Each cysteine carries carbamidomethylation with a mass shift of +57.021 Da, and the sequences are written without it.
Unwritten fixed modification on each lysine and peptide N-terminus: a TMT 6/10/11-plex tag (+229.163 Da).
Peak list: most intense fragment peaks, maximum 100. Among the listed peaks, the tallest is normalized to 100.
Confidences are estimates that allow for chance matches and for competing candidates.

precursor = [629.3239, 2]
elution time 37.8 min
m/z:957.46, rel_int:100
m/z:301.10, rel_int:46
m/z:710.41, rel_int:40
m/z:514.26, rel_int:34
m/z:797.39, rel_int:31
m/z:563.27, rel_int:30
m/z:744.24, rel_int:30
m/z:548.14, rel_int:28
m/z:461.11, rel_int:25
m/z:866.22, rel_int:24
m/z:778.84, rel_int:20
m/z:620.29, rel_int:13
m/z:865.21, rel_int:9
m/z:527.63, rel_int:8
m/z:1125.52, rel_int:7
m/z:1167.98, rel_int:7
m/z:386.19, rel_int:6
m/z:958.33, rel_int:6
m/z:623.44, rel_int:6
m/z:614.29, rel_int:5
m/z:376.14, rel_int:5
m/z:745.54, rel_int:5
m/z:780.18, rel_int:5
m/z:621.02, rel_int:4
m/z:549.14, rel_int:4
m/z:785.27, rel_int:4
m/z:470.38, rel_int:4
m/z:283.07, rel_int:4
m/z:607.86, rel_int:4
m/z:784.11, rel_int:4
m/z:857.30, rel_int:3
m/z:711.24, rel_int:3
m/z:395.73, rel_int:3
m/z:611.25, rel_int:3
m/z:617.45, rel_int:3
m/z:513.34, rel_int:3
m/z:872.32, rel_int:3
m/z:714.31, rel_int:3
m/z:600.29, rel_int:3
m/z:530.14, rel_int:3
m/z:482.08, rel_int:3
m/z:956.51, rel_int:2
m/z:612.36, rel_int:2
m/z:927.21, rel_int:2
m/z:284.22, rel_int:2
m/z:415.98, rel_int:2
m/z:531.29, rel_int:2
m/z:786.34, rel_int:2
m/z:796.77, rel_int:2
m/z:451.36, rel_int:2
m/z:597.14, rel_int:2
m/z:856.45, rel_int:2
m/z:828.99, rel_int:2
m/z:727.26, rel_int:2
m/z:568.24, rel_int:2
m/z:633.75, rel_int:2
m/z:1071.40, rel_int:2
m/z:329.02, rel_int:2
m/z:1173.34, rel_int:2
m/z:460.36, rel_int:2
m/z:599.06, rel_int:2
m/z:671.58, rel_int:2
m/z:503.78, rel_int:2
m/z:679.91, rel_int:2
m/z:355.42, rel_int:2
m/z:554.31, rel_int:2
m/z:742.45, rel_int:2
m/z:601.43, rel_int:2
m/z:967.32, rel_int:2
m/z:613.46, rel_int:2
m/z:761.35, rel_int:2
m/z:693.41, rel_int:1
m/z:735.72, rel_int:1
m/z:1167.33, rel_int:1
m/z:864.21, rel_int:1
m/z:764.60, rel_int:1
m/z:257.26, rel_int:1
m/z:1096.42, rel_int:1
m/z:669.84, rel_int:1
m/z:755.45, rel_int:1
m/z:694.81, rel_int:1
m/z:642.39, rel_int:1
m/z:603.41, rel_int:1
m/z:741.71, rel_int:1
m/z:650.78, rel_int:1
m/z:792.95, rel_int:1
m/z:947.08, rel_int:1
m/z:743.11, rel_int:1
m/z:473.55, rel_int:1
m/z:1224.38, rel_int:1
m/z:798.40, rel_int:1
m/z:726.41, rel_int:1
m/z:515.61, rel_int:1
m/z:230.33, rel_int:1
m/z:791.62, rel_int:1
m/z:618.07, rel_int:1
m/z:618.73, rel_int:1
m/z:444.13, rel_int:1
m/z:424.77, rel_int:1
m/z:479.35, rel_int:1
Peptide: GVQPVSCPAN
Estimated confidence: almost certain
Other contenders: n/a
PTMs: only the fixed ones; Formula: C50[13C]4H89N14[15N]O17S; Backbone bonds with an ion: 7 of 9; Neutral mass: 1256.633 Da; Residues the ladder does not order: G1-V2, P8-A9
Peak identities:
* 957.46 = b7
* 301.10 = y3
* 710.41 = b5
* 514.26 = b3
* 797.39 = b6
* 744.24 = y7
* 548.14 = y5
* 461.11 = y4
* 620.29 = prec-H2O²⁺
* 1125.52 = b9
* 386.19 = b2
* 958.33 = b7 13C
* 549.14 = y5 13C
* 283.07 = y3-H2O
* 711.24 = b5 13C
* 611.25 = b4
* 872.32 = y8
* 530.14 = y5-H2O
* 798.40 = b6 13C

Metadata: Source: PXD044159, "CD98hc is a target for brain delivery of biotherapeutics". The analysed material came from Homo sapiens. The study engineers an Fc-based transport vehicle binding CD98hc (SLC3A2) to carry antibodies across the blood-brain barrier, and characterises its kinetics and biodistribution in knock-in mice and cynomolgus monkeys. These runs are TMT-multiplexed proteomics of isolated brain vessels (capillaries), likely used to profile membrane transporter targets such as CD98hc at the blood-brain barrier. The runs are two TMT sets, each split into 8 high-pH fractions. Cleavage enzyme: trypsin. The instrument was Orbitrap Fusion, and the fragmentation method was CID. The fragment scans are low resolution (about ±0.5 m/z).